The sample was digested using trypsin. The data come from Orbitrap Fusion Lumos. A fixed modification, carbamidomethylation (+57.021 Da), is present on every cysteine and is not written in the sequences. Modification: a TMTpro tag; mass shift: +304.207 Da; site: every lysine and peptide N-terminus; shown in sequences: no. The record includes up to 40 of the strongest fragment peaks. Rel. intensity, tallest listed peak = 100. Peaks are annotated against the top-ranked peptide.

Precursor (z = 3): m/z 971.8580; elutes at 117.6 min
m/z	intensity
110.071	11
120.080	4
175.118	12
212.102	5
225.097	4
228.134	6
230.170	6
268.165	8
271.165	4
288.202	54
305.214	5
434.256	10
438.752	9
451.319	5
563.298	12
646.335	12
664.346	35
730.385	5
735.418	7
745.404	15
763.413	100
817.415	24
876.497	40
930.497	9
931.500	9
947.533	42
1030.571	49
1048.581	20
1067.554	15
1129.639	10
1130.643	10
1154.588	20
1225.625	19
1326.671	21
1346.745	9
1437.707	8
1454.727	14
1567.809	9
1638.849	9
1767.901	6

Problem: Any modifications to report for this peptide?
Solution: Modifications to report: none.

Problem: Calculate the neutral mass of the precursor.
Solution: 2912.552 Da, obtained as 3 × (m/z − 1.00728).

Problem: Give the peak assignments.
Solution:
y1 175.118
y2 288.202
y6 730.385
y7 817.415
y8 930.497
y9 1067.554
y10 1154.588
y11 1225.625
y12 1326.671
y13 1454.727
y14 1567.809
y15 1638.849
b1 434.256
b2 563.298
b3 664.346
b4 763.413
b5 876.497
b6 947.533
b7 1048.581
b10 1346.745
y13-17 1437.707
b3-18 646.335
b4-18 745.404
b7-18 1030.571
b8-18 1129.639
a4 735.418
int SH 225.097
int VQ 228.134
immonium H 110.071
cleaved tag 305.214
y8 isotope 931.500
b8-18 isotope 1130.643

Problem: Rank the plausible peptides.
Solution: EETVLATVQALQTASHLSQQADLR
ID confidence: confident
Alternatives: nothing close

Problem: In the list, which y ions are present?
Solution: y1, y2, y6, y7, y8, y9, y10, y11, y12, y13, y14 and y15.